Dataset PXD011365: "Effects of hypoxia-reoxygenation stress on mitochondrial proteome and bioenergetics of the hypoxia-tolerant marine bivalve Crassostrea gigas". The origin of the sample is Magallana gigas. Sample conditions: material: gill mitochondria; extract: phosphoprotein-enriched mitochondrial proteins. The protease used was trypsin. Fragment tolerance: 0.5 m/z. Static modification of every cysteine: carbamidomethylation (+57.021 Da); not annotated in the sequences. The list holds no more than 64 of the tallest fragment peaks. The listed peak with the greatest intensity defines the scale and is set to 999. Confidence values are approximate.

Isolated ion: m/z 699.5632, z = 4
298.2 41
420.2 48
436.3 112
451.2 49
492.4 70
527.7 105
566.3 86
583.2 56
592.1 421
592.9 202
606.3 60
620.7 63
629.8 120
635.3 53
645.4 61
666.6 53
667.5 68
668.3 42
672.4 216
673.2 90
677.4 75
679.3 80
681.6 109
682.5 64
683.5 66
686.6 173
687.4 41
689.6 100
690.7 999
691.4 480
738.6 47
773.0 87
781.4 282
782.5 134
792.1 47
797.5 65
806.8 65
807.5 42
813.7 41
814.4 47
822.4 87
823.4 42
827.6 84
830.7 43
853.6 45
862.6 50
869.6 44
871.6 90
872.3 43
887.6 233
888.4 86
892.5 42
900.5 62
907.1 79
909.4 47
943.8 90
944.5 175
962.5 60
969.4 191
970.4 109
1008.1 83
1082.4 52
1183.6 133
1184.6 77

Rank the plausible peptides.
CQIHEEWAEGKEEM[Oxidation]LQSQDYLR (99%)

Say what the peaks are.
566.3	y4
781.4	y6
909.4	y7
806.8	y13^2
871.6	y14^2
907.1	y15^2
668.3	b5
797.5	b6
492.4	b7^2
527.7	b8^2
1183.6	b9
887.6	b14^2
943.8	b15^2
629.8	b15^3
1008.1	b16^2
672.4	b16^3
677.4	y5-17
892.5	y7-17
592.1	b14^3 or b9^2
782.5	y6 13C
1184.6	b9 13C